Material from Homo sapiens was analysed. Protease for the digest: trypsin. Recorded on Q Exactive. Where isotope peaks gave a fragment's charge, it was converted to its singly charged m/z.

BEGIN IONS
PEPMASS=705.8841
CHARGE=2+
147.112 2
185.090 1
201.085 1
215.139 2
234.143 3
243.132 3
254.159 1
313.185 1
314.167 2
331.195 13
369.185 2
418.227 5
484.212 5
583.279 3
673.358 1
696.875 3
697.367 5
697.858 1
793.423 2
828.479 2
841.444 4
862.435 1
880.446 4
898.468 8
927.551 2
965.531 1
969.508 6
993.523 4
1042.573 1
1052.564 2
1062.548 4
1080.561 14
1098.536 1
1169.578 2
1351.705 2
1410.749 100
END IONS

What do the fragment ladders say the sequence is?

Precursor m/z 705.8841 at 2+ works out to 1409.754 Da neutral mass.

Take water plus a proton (19.018) as the start and read the y series from the C-terminus:
y1 147.112: +128.094 = K
y2 234.143: +87.031 = S
y3 331.195: +97.052 = P
y4 418.227: +87.032 = S
y? 828.479: +410.252 = an unresolved gap
y? 927.551: +99.072 = V
y? 1042.573: +115.022 = D
Step from the final y ion to the whole peptide (MH+): 368.19 = an unresolved gap

b series, read from the N-terminus, starting from a proton (1.007):
b2 254.159: +253.152 = maybe P + R; order not shown
b3 369.185: +115.026 = D
b4 484.212: +115.027 = D
b5 583.279: +99.067 = V
b? 880.446: +297.167 = an unresolved gap
b? 993.523: +113.077 = L/I
b? 1080.561: +87.038 = S
What remains between the final b ion and the whole peptide (MH+, less water)? 312.19 = a mass that would fit R + R

That gives [253.152 Da]DDV[297.167 Da]LSPSK; these steps do not settle the rest. Read L as L or I.

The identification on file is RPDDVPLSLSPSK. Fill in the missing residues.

The gap of 253.152 is RP, calculated 253.154.
The gap of 297.167 is PLS, calculated 297.169.
Total: 1409.751 Da calculated, 1409.754 Da from the precursor.

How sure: firm
Assignments:
ion	m/z
y1	147.112
y2	234.143
b2	254.159
y3-H2O	313.185
y3-NH3	314.167
y3	331.195
b3	369.185
y4	418.227
b4	484.212
b5	583.279
p-H2O²⁺	696.875
p-NH3²⁺	697.367
y8	828.479
b8-H2O	862.435
b8	880.446
y9	927.551
a9	965.531
b9	993.523
y10	1042.573
a10	1052.564
b10-H2O	1062.548
b10	1080.561
p	1410.749